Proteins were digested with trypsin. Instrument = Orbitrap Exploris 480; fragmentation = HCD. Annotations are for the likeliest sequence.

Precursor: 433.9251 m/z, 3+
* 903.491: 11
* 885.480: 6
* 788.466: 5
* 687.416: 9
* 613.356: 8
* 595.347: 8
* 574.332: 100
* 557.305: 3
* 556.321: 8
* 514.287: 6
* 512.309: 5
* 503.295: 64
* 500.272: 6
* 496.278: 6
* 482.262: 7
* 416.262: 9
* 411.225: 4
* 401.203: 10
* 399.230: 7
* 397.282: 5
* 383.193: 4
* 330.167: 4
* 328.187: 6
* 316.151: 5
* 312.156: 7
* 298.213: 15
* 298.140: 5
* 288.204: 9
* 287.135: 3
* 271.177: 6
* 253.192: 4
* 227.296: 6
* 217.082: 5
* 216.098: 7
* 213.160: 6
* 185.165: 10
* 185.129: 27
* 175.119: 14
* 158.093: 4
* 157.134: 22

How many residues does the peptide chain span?
Residue count: 12.

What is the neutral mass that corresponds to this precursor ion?
Subtract 1.00728 from the m/z and multiply the result by 3: 1298.753 Da.

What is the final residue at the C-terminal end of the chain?
Arginine (R).

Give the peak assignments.
175.119: y1 +R; 288.204: y2 +I; 416.262: y3 +Q; 503.295: y4 +S; 574.332: y5 +A; 687.416: y6 +L; 788.466: y7 +T; 903.491: y8 +D; 185.129: b2 +IA; 298.213: b3 +L; 397.282: b4 +V; 512.309: b5 +D; 613.356: b6 +T; 158.093: y1-17; 271.177: y2-17; 556.321: y5-18; 557.305: y5-17; 885.480: y8-18; 595.347: b6-18; 157.134: a2; 185.165: int LV-28; 213.160: int LV; 216.098: int SQ; 217.082: int DT; 287.135: int ASQ; 298.140: int VDT-18; 312.156: int DTL-18; 316.151: int VDT; 328.187: int LVD; 330.167: int DTL; 401.203: int DTLA

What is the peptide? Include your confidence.
IALVDTLASQIR, very high

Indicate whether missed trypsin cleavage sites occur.
None were missed.